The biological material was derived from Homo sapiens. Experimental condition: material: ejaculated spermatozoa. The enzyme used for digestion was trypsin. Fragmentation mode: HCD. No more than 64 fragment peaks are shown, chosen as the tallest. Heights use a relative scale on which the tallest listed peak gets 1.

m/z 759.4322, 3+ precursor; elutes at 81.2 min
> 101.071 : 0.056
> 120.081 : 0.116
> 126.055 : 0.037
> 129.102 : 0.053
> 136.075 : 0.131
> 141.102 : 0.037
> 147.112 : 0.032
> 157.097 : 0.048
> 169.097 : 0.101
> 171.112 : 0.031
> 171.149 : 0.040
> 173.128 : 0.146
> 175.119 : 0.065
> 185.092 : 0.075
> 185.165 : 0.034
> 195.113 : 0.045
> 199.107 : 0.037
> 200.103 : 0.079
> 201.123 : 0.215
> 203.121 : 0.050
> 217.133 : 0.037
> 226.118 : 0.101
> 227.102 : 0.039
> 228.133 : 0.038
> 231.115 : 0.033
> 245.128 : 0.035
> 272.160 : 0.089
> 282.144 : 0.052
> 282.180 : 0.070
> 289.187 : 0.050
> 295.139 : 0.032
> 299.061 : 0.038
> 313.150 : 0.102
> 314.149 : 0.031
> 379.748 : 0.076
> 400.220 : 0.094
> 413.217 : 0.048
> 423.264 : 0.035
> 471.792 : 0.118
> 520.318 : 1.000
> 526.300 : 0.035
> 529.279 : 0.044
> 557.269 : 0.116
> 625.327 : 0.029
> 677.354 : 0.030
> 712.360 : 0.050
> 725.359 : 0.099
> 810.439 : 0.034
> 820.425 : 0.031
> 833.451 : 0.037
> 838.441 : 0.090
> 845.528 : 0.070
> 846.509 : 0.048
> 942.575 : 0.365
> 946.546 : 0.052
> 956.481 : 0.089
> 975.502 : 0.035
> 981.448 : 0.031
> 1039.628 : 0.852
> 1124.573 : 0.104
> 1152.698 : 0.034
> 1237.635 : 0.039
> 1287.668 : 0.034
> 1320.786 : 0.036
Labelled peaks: {"520.318": "y9 2+", "1039.628": "y9", "942.575": "y8", "201.123": "b2", "173.128": "a2", "471.792": "y8 2+", "120.081": "F immonium", "557.269": "int. PQSPF", "1124.573": "b11", "313.150": "int. PQS", "169.097": "int. PA", "226.118": "int. QP", "400.220": "b4", "272.160": "b3", "956.481": "b9", "200.103": "int. AQ", "379.748": "y6 2+", "185.092": "int. SP", "845.528": "y7", "282.180": "int. PAL", "175.119": "y1", "101.071": "Q immonium", "282.144": "int. PPS", "712.360": "b7", "157.097": "int. SP-CO", "413.217": "int. PFPA", "195.113": "int. PP", "141.102": "int. PA-CO", "217.133": "int. PF-CO", "526.300": "int. PFPAL", "245.128": "int. PF", "423.264": "y7 2+", "295.139": "int. PQS-H2O", "625.327": "b6"}
Sequences that fit:
- SLAQPQSPFPALPPSPLFLIR, confident
Calculated mass: 2275.2729 Da | Mass error: +0.8 ppm | Matched intensity: 77% | Neutral mass: 2275.275 Da | Order taken from the database: S1-L2, P5-Q6, P8-F9, P10-A11, P16-I20